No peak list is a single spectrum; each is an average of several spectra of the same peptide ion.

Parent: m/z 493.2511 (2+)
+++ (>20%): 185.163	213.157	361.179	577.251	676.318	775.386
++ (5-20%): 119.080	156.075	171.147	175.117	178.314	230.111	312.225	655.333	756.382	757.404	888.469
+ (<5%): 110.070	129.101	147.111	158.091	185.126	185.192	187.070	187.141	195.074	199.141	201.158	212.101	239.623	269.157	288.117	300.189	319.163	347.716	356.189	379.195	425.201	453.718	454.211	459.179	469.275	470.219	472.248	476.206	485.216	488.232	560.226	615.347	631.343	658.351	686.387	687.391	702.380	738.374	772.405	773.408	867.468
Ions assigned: 110.070 immonium H, 156.075 y1, 212.101 b2-H2O, 230.111 b2, 269.157 y2, 319.163 y6-H2O++, 356.189 y3, 469.275 y4, 655.333 y6, 738.374 y7-H2O, 756.382 y7
Peptide call: TQTGELSIH
Confidence in the match: 0.90
Competing matches: none in contention
Mods: none | Formula: C41H68N12O16 | Calculated monoisotopic mass: 984.4876 Da | Backbone bonds with an ion: 6 of 8 | Protein: Lysine--tRNA ligase, heat inducible (lysU, P0A8N5) | Location: 131-139

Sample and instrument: Biological source: Escherichia coli. Fragmented by HCD.